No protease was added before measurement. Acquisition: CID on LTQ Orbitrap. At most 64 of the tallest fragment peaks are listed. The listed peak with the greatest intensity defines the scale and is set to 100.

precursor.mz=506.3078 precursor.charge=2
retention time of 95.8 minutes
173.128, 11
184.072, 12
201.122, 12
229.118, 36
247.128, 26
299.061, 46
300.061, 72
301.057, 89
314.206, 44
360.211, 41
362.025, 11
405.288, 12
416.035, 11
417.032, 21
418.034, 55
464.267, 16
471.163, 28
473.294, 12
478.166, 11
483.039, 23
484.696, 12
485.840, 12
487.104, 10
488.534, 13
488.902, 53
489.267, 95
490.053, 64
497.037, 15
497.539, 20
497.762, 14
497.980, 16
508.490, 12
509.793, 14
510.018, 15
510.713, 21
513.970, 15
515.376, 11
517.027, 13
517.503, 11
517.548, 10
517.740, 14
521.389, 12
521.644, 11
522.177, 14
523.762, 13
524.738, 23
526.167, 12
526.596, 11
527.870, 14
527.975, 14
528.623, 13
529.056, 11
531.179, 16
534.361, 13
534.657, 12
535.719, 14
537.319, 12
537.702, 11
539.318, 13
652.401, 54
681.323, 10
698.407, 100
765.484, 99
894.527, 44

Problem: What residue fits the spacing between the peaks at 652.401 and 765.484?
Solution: It works out to 113.083, which fits leucine or isoleucine (L/I) (residue mass 113.084).

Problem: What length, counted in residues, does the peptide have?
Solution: The peptide is 9 residues long.

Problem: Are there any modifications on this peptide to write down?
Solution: No, none to report.

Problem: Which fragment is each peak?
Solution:
mz,ion
247.128,y2 +EV
360.211,y3 +I
473.294,y4 +L
698.407,y6 +PQ
201.122,b2 +SL
314.206,b3 +L
539.318,b5 +PQ
652.401,b6 +L
765.484,b7 +I
894.527,b8 +E
229.118,y2-18
173.128,a2

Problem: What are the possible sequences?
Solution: SLLPQLIEV
Chance of being right: 99%
Next best: n/a

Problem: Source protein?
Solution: Apolipoprotein B-100 (APOB, P04114), residues 365 to 373.

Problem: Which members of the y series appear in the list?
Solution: y2, y3, y4 and y6.

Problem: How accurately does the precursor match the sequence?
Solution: The calculated m/z equals 506.3079; accordingly, the error equals -0.1 ppm.

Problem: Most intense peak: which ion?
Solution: The peak at m/z 698.407 belongs to y6, i.e. the last 6 residues (PQLIEV), charge 1+.